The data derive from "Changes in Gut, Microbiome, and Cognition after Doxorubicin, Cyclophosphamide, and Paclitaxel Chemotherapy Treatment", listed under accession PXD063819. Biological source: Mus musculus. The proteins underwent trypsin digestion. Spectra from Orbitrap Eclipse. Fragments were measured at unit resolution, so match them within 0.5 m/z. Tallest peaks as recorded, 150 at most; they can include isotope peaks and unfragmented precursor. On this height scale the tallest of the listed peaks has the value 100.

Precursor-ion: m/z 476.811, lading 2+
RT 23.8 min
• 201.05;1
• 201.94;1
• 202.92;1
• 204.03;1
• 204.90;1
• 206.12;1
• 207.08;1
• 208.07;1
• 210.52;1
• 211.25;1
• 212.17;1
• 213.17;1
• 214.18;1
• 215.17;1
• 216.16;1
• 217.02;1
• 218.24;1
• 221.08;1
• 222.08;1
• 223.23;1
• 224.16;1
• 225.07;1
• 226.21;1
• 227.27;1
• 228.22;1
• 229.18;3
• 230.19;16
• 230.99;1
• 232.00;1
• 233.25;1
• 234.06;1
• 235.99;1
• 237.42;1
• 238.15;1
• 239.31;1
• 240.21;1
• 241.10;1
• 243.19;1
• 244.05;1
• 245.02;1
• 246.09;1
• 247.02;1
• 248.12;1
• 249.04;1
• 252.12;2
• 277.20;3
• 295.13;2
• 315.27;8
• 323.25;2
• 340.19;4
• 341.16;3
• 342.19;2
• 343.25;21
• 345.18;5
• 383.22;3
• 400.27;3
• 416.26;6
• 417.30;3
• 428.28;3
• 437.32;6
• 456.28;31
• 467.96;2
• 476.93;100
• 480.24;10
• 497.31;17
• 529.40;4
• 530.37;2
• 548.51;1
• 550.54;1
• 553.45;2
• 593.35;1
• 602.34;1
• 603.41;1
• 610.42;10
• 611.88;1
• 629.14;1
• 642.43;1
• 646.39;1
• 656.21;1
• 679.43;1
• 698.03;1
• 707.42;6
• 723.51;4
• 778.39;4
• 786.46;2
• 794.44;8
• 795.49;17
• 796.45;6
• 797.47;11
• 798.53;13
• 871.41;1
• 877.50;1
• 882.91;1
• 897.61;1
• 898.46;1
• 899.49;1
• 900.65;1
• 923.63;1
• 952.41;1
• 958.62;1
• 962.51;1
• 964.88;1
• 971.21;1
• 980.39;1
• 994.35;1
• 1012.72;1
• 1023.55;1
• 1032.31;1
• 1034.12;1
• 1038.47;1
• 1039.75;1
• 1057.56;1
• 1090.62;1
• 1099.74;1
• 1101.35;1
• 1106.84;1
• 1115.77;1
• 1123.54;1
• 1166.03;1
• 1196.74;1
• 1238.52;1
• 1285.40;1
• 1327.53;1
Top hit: (+229.16)-LLPPGAR
Probability correct: 0.99
Mods: a TMT 6/10/11-plex tag on the N-terminus; Molecular formula: C41[13C]4H78N11[15N]O10; Monoisotopic mass: 951.6068 Da; Explained intensity: 33%; Bonds covered: 5 of 6; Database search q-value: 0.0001; Measured neutral mass: 951.607 Da; Order not fixed by the main ion series: P4-G5
Peak labels:
* 246.09 = y(2)
* 400.27 = y(4)
* 497.31 = y(5)
* 610.42 = y(6)
* 343.25 = b(1)
* 456.28 = b(2)
* 553.45 = b(3)
* 707.42 = b(5)
* 778.39 = b(6)
* 229.18 = y(2)-NH3
* 383.22 = y(4)-NH3
* 480.24 = y(5)-NH3
* 593.35 = y(6)-NH3
* 315.27 = a(1)
* 428.28 = a(2)
* 467.96 = precursor-H2O^2+